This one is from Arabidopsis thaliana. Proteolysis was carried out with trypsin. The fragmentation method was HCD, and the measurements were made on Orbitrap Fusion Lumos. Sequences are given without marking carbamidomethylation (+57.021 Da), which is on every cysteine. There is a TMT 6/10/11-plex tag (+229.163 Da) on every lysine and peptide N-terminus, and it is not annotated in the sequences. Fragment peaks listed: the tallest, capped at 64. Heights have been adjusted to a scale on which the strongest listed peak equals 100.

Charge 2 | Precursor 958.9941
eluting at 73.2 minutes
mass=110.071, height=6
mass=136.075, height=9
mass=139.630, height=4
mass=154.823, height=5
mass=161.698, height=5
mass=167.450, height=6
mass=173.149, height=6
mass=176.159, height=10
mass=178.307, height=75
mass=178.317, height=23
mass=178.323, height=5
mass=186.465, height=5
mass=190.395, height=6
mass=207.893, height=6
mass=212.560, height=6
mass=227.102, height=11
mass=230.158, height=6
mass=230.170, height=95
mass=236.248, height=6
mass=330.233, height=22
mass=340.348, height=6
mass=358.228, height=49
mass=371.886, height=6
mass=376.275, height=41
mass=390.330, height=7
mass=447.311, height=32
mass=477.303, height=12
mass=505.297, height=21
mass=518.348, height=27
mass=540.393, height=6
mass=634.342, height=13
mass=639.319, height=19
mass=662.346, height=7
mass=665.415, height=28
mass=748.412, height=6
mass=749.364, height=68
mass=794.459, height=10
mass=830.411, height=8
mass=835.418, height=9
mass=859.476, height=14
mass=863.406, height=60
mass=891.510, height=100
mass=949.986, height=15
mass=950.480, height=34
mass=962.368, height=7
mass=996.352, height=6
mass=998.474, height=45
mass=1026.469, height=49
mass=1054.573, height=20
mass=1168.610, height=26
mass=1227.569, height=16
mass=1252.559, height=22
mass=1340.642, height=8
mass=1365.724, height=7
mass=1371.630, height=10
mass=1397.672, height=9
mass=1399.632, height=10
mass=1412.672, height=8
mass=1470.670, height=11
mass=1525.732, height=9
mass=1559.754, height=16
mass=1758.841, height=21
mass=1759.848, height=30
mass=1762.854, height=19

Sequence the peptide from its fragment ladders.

Precursor record: m/z 958.9941 | charge 2+ | neutral mass 1915.974 Da.

y series, reading in from the C-terminus, initial value water plus a proton (19.018):
y1 376.275: +357.257 = K(+229.16)
y2 447.311: +71.036 = A
y3 518.348: +71.037 = A
y4 665.415: +147.067 = F
y5 794.459: +129.044 = E
y6 891.510: +97.051 = P
y7 1054.573: +163.063 = Y
y8 1168.610: +114.037 = N
y10 1412.672: +244.062 = a gap, perhaps D + E
y11 1559.754: +147.082 = F
Whole peptide (MH+) minus the last y ion: 357.23 = Q with the terminal +229.16

Start at 1.007 (a proton) and follow the b series from the N-terminus:
b1 358.228: +357.221 = Q with the terminal +229.16
b2 505.297: +147.069 = F
b3 634.342: +129.045 = E
b4 749.364: +115.022 = D
b5 863.406: +114.042 = N
b6 1026.469: +163.063 = Y
b8 1252.559: +226.090 = a gap, perhaps E + P
b9 1399.632: +147.073 = F
b10 1470.670: +71.038 = A
Gap from the last b ion to MH+ - H2O: 428.30 = a gap, perhaps A + K(+229.16)

The matched peptide is QFEDNYPEFAAK, calculated mass 1915.972 Da.

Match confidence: 99%
Annotated peaks: 136.075 Y immonium, 227.102 int(PE), 230.170 whole tag, 330.233 a(1), 358.228 b(1), 376.275 y(1), 447.311 y(2), 477.303 a(2), 505.297 b(2), 518.348 y(3), 634.342 b(3), 665.415 y(4), 749.364 b(4), 794.459 y(5), 835.418 a(5), 863.406 b(5), 891.510 y(6), 949.986 prec-H2O++, 950.480 prec-NH3++, 998.474 a(6), 1026.469 b(6), 1054.573 y(7), 1168.610 y(8), 1252.559 b(8), 1371.630 a(9), 1399.632 b(9), 1412.672 y(10), 1470.670 b(10), 1559.754 y(11)